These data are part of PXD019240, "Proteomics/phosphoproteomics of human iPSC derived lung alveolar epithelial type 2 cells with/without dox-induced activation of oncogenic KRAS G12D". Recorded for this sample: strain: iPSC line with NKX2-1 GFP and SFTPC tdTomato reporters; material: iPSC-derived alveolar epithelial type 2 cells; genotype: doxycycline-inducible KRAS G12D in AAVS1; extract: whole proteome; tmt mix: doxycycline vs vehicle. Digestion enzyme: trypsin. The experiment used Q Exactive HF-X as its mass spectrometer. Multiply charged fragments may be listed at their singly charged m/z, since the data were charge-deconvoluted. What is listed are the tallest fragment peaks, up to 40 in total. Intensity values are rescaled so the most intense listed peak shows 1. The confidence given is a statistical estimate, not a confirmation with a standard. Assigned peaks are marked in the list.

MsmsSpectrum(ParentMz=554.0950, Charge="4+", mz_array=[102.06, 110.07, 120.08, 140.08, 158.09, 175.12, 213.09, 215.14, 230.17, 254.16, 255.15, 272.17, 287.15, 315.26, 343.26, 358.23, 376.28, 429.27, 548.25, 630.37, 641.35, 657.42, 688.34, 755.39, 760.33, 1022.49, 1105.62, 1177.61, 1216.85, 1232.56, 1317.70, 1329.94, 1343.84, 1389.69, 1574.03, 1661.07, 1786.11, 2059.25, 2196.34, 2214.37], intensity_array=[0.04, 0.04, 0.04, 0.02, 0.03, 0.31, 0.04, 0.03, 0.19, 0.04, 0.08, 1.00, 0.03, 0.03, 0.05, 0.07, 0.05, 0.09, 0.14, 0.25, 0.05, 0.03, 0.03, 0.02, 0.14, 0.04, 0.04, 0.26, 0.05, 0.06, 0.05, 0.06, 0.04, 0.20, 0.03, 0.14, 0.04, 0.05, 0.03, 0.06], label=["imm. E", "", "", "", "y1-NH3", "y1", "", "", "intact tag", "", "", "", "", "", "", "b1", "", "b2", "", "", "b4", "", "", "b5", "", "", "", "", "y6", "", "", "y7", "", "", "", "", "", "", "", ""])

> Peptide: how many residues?
A total of 13 residues.

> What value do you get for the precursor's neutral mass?
Computed: 2212.351 Da. Method: (m/z − 1.00728) × 4.

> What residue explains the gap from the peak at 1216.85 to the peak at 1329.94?
They sit 113.09 apart, and that matches leucine or isoleucine (L/I) (residue mass 113.08).

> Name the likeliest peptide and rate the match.
[+229.1629]-QAPDNEITIK[+229.1629]K[+229.1629]LR [99%]

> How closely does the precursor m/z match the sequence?
Taking 554.0951 as the calculated m/z, the error equals -0.1 ppm.